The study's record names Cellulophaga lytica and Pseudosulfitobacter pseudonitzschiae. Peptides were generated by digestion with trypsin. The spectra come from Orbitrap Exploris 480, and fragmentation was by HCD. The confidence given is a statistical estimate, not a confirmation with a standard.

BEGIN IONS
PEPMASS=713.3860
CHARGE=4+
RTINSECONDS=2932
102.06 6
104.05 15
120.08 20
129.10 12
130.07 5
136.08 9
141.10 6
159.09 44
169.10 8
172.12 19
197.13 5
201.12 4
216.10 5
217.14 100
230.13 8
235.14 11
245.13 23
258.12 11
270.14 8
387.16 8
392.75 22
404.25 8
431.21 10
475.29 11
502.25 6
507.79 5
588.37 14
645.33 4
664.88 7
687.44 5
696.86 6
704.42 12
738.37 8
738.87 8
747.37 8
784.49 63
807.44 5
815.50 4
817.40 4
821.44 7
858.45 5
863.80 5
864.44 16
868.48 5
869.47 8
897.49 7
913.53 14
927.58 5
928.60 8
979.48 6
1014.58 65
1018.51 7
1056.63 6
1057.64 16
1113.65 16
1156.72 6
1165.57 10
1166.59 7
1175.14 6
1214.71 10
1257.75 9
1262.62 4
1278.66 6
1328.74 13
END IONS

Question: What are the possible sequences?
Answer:
1) MIWAEADKLGFFINTVTEPVLAKEK (prob. 0.99)

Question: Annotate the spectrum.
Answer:
102.06,Imm-E
104.05,Imm-M
120.08,Imm-F
129.10,y1-H2O
130.07,y2-NH3++
159.09,Imm-W
197.13,internal PV
201.12,internal TV
216.10,internal NT
217.14,a2
230.13,internal WA-CO
245.13,b2
258.12,internal WA
387.16,internal WAE
392.75,y7++
404.25,y3
431.21,b3
475.29,y4
502.25,b4
507.79,y9++
588.37,y5
664.88,y12++
687.44,y6
784.49,y7
807.44,y22+++
868.48,y15++
869.47,y23+++
913.53,y8
1014.58,y9
1113.65,y10
1175.14,y21++
1262.62,b11
1328.74,y12

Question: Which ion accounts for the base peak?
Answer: m/z 217.14 is assigned as a2, that is, the first 2 residues (MI), charge 1+, minus CO.

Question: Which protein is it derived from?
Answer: Peptidase M16 domain protein (Celly_2535, F0RIK8, Cellulophaga lytica), residues 136 to 160.

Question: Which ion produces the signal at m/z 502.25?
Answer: m/z 502.25 is b4: the first 4 residues (MIWA), charge 1+.